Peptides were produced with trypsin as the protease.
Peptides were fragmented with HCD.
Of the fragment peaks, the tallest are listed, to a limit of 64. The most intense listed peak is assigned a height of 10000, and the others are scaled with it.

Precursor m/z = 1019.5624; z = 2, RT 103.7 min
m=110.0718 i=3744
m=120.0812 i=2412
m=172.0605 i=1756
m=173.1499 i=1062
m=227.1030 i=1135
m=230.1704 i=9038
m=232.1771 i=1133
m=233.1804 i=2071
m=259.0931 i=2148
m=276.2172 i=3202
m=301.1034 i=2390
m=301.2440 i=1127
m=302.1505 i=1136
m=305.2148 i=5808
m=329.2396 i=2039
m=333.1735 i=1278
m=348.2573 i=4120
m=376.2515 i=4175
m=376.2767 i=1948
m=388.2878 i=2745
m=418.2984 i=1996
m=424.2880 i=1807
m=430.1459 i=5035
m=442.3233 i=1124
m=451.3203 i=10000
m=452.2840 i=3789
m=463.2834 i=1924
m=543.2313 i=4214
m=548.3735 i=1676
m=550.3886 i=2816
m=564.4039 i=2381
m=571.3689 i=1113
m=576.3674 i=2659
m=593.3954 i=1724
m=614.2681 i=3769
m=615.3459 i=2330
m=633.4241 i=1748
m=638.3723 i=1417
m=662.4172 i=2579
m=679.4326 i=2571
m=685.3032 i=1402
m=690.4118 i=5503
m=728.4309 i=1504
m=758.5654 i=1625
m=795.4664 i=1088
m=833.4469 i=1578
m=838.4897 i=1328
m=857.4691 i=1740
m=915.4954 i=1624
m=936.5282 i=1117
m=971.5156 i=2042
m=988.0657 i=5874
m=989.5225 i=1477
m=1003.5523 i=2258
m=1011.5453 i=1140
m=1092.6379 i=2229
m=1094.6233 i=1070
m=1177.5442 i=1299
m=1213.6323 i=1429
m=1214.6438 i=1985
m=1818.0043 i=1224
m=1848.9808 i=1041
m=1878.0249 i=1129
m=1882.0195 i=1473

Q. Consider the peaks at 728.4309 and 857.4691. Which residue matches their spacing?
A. The gap amounts to 129.0382; the matching residue is glutamate (E) at residue mass 129.0426.

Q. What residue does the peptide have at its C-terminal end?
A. Lysine, written K.

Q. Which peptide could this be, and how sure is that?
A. [+304.2071]-FYLENLEQM[+15.9949]VK[+304.2071]
Estimated confidence: 99%

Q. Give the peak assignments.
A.
m/z 120.0812: imm(F)
m/z 305.2148: intact tag
m/z 424.2880: a1
m/z 451.3203: y1
m/z 452.2840: b1
m/z 550.3886: y2
m/z 615.3459: b2
m/z 633.4241: y3-CH4SO
m/z 728.4309: b3
m/z 857.4691: b4
m/z 971.5156: b5
m/z 1213.6323: b7
m/z 1214.6438: b7 iso1

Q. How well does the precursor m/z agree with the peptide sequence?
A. Theoretical m/z 1019.5624; mass error 0.0 ppm.

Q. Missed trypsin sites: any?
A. Zero.

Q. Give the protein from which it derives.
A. Nucleolar complex protein 3 homolog (NOC3L, Q8WTT2, Homo sapiens), residues 307 to 317.

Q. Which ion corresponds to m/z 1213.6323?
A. That's b7 at m/z 1213.6323, in other words the first 7 residues (FYLENLE), charge 1+.